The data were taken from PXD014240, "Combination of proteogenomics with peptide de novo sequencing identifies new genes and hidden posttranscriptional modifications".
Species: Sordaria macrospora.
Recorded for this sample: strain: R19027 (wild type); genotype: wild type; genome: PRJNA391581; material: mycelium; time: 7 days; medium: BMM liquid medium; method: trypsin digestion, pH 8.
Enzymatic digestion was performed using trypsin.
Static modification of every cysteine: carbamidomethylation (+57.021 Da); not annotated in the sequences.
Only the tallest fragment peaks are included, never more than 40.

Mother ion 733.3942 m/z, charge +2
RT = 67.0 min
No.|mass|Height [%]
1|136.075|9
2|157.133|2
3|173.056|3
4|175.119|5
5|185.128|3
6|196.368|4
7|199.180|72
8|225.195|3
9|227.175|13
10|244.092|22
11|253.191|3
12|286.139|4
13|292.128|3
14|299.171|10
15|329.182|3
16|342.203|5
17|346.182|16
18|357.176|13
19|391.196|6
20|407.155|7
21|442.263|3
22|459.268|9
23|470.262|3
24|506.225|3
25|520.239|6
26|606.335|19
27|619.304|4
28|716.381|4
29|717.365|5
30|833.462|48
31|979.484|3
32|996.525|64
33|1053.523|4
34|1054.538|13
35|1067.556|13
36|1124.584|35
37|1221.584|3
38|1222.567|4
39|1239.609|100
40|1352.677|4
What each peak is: {"175.12": "y1 +R", "346.18": "y3 +GN", "459.27": "y4 +L", "606.34": "y5 +F", "833.46": "y7 +VQ", "996.53": "y8 +Y", "1067.56": "y9 +A", "1124.58": "y10 +G", "1239.61": "y11 +D", "227.18": "b2 +LI", "342.20": "b3 +D", "470.26": "b5 +GA", "717.37": "y6-17", "199.18": "a2", "442.26": "a5", "173.06": "internal DG", "244.09": "internal DGA", "286.14": "internal IDG", "292.13": "internal GAY", "357.18": "internal IDGA", "391.20": "internal YVQ", "407.16": "internal DGAY", "136.08": "imm(Y)"}
Candidate sequences:
1. LIDGAYVQFLGNR [near certain]
Mods: none; Theoretical neutral mass: 1464.7725 Da; Precursor mass error: +0.9 ppm; Matched intensity: 86%; Protein: Uncharacterized protein (SMACR_05514, A0A8S8ZXK1); Protein positions: 191-203; Organism: Sordaria macrospora; Peptide ends: one end was not made by the enzyme